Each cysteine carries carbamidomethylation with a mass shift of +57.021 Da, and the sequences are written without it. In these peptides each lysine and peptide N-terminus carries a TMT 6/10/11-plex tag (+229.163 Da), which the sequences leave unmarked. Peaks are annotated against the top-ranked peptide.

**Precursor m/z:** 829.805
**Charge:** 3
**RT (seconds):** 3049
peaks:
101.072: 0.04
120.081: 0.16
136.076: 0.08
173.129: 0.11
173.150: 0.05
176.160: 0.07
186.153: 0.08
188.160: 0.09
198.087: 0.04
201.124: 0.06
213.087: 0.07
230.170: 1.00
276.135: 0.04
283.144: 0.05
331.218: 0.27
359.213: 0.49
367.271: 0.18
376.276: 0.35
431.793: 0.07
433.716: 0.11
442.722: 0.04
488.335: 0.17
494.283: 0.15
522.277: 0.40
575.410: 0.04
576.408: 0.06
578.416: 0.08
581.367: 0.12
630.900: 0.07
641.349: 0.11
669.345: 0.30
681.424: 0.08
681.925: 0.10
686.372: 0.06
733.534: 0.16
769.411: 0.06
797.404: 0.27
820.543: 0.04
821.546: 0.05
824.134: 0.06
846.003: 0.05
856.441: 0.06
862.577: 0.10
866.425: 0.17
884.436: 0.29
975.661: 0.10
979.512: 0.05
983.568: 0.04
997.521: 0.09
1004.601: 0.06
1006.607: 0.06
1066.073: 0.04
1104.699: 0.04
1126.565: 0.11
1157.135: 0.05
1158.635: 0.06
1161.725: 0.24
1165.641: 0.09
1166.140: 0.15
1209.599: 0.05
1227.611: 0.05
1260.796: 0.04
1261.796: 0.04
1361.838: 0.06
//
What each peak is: 101.072: Imm-Q | 120.081: Imm-F | 136.076: Imm-Y | 173.129: int SL-CO | 201.124: int SL | 230.170: intact tag | 276.135: int FQ | 331.218: a1 | 359.213: b1 | 367.271: y2²⁺ | 376.276: y1 | 431.793: y3²⁺ | 488.335: y4²⁺ | 494.283: a2 | 522.277: b2 | 581.367: y6²⁺ | 630.900: y7²⁺ | 641.349: a3 | 669.345: b3 | 681.424: y8²⁺ | 681.925: y8²⁺ 13C | 733.534: y2 | 769.411: a4 | 797.404: b4 | 824.134: precursor-NH3³⁺ | 846.003: y11²⁺ | 856.441: a5 | 862.577: y3 | 866.425: b5-H2O | 884.436: b5 | 975.661: y4 | 979.512: b6-H2O | 983.568: y13²⁺ | 997.521: b6 | 1104.699: y5 | 1126.565: b7 | 1161.725: y6 | 1209.599: b8-H2O | 1227.611: b8 | 1260.796: y7 | 1261.796: y7 13C | 1361.838: y8
Putative peptide: EYFQSLETVGELEKK
Assignment confidence: 99%
Also possible: n/a
Modifications: only the fixed ones | Cleavages seen: 14 of 14 | Protein match: Isoform 3 of Titin (Ttn, A2ASS6-3) | Precursor neutral mass: 2486.393 Da | Order not shown by the fragments: none

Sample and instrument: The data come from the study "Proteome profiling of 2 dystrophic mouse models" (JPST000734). The material is from Mus musculus. The sample: strain: C57BL/6 background; material: tibialis anterior muscle; health: mixed: healthy and Duchenne muscular dystrophy models; multiplexed genotypes: wild type, mdx, mdx52 (3 mice each); fraction: IEF fraction 49. Enzyme used for proteolysis: trypsin. Fragmentation by HCD; spectra measured on Q Exactive.